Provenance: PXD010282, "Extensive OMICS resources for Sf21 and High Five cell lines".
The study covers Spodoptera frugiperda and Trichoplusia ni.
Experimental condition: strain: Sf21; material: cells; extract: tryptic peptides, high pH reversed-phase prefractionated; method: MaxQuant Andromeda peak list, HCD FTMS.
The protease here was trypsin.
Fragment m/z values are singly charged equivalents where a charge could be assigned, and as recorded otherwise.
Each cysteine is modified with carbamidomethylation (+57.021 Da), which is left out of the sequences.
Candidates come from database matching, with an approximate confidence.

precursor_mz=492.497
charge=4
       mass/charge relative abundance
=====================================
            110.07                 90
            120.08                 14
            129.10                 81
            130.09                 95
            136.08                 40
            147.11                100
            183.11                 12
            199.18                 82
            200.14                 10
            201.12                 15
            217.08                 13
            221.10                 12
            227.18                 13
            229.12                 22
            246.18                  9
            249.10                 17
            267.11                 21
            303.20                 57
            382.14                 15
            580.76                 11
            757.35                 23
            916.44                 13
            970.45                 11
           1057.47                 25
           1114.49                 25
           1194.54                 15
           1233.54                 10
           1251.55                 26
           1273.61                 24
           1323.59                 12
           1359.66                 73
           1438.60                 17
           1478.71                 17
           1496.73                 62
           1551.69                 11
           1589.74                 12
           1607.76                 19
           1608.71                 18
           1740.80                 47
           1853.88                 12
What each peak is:
y1	147.11
y1-17	130.09
immonium H	110.07
a2	199.18
y1-18	129.10
y11	1359.66
y12	1496.73
y3	303.20
y14	1740.80
immonium Y	136.08
internal-LD	229.12
internal-EH	267.11
y13-18	1607.76
internal-EH-18	249.10
y12-18	1478.71
internal-LD-28	201.12
internal-DEH	382.14
immonium F	120.08
b2	227.18
y15	1853.88
y2	246.18
Peptide: LLDEHSFRPYQYDGVK (probable, 90%)
PTMs: none
Calculated monoisotopic mass: 1965.9585 Da
Intensity explained: 75%
Observed mass: 1965.959 Da